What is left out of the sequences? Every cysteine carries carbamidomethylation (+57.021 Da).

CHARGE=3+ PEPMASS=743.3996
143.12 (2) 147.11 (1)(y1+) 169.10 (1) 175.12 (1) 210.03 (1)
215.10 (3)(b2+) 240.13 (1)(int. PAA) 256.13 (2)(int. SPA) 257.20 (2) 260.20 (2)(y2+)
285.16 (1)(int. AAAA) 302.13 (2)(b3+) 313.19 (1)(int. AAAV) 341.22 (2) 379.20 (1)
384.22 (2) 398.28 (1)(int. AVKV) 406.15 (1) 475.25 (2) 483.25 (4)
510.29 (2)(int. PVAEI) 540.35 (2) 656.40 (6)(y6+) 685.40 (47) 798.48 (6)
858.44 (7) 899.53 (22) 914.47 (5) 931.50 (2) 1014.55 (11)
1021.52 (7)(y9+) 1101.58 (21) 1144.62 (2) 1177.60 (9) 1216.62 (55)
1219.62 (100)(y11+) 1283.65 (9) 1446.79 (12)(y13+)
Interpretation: VDSPAAAAVKVPTYDSPVAEIK
Confidence: 90%
Modified residues: none; Chemical formula: C100H162N24O33; Monoisotopic mass: 2227.1736 Da; Precursor mass error: +1.5 ppm; Explained intensity: 39%; Backbone bonds with an ion: 8 of 21; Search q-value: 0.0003; Protein's organism: Chlamydomonas reinhardtii; Observed mass: 2227.177 Da; Stretches of unproven order: V1-D2, P4-V9, K10-V11, P12-T13, Y14-S16, P17-E20
Probable co-eluting peptide: GIVDSDTLPLNVSR (2+), giving y1+ (175.12), y6+ (685.40), y7+ (798.48), y8+ (899.53), y11+ (1216.62)

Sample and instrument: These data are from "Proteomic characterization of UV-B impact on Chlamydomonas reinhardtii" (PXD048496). Origin (species): Chlamydomonas reinhardtii. The study examines how UV-B exposure changes the proteome of the green alga Chlamydomonas reinhardtii, with attention to photoprotection and light-harvesting complex proteins. Cells were exposed to UV-B or kept under a UV-B-blocking filter, both under dim white light, for 16 h, in three biological replicates each. Protease: trypsin. Which instrument? Q Exactive HF.